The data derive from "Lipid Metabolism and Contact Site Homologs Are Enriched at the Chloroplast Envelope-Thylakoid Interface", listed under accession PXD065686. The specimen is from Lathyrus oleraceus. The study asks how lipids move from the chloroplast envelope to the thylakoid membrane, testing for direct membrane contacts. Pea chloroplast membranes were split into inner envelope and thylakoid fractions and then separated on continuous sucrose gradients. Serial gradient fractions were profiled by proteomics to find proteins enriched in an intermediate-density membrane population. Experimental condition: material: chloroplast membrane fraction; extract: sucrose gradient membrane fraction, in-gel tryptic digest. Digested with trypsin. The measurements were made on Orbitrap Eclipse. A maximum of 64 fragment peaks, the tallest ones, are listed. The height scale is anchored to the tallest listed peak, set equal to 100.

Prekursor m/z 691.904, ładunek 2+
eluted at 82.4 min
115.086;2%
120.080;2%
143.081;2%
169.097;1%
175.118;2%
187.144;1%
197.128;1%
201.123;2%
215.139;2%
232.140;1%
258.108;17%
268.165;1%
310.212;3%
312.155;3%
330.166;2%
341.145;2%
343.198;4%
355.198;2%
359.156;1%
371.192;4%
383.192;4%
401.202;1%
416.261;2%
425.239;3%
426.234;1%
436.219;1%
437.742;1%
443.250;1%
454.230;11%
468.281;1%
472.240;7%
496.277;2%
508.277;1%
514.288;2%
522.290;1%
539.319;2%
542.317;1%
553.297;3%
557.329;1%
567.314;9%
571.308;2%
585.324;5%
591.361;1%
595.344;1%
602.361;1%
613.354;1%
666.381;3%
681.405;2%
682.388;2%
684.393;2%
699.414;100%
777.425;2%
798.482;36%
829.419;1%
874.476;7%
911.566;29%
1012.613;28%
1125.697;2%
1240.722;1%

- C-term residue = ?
  It is arginine (R).

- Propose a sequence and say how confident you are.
  1) AADLTLVPSVAIGR: very strong

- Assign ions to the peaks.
  115.086: a2 | 143.081: b2 | 175.118: y1 | 187.144: internal LT-CO | 197.128: internal VP | 215.139: internal LT | 232.140: y2 | 258.108: b3 | 310.212: internal LVP | 312.155: internal DLT-H2O | 330.166: internal DLT | 343.198: a4 | 355.198: internal PSVA | 371.192: b4 | 401.202: internal ADLT | 416.261: y4 | 443.250: internal DLTL | 454.230: b5-H2O | 468.281: internal PSVAI | 472.240: b5 | 557.329: a6 | 567.314: b6-H2O | 585.324: b6 | 602.361: y6 | 666.381: b7-H2O | 681.405: y7-H2O | 682.388: y7-NH3 | 684.393: b7 | 699.414: y7 | 798.482: y8 | 911.566: y9 | 1012.613: y10 | 1125.697: y11 | 1240.722: y12

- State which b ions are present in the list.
  b2, b3, b4, b5, b6 and b7.

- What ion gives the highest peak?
  Ion: y7. m/z: 699.414. Corresponds to the last 7 residues (PSVAIGR), charge 1+.

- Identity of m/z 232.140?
  The peak at m/z 232.140 is assigned to y2, which represents the last 2 residues (GR), charge 1+.

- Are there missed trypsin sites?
  No.